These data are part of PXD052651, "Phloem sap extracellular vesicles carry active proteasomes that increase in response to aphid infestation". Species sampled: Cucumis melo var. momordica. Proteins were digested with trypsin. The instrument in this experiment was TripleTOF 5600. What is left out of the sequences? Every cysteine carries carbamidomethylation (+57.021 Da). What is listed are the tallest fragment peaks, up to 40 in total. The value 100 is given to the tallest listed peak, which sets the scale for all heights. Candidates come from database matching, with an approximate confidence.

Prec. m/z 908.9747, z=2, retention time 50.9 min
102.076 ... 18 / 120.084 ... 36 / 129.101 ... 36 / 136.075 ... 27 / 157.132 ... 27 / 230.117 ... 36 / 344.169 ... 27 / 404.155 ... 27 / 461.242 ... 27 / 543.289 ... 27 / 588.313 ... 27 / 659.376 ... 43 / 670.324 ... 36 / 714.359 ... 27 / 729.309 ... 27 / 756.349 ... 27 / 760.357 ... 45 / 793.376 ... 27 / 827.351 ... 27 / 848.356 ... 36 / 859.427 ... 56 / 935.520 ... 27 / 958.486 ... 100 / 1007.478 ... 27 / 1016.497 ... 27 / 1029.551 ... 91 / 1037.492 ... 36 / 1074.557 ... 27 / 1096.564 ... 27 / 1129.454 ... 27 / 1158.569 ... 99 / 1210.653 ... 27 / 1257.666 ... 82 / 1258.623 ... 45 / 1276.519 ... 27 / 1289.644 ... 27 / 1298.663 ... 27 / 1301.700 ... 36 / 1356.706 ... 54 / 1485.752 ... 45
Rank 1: FALEVVEAVVNEIGGDR
Reliability: 0.99
Molecular formula: C80H129N21O27 | Theoretical neutral mass: 1815.9367 Da | Precursor error: -1.0 ppm | Backbone bonds with an ion: 8 of 16 | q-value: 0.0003 | Observed mass: 1815.935 Da
Peak identities:
102.076 ... 18 "n/a" / 120.084 ... 36 "n/a" / 129.101 ... 36 "n/a" / 136.075 ... 27 "n/a" / 157.132 ... 27 "n/a" / 230.117 ... 36 "n/a" / 344.169 ... 27 "n/a" / 404.155 ... 27 "n/a" / 461.242 ... 27 "b4" / 543.289 ... 27 "n/a" / 588.313 ... 27 "n/a" / 659.376 ... 43 "b6" / 670.324 ... 36 "n/a" / 714.359 ... 27 "n/a" / 729.309 ... 27 "n/a" / 756.349 ... 27 "n/a" / 760.357 ... 45 "y7" / 793.376 ... 27 "n/a" / 827.351 ... 27 "n/a" / 848.356 ... 36 "n/a" / 859.427 ... 56 "y8" / 935.520 ... 27 "n/a" / 958.486 ... 100 "y9" / 1007.478 ... 27 "n/a" / 1016.497 ... 27 "n/a" / 1029.551 ... 91 "y10" / 1037.492 ... 36 "n/a" / 1074.557 ... 27 "n/a" / 1096.564 ... 27 "n/a" / 1129.454 ... 27 "n/a" / 1158.569 ... 99 "y11" / 1210.653 ... 27 "n/a" / 1257.666 ... 82 "y12" / 1258.623 ... 45 "n/a" / 1276.519 ... 27 "n/a" / 1289.644 ... 27 "n/a" / 1298.663 ... 27 "n/a" / 1301.700 ... 36 "n/a" / 1356.706 ... 54 "y13" / 1485.752 ... 45 "y14"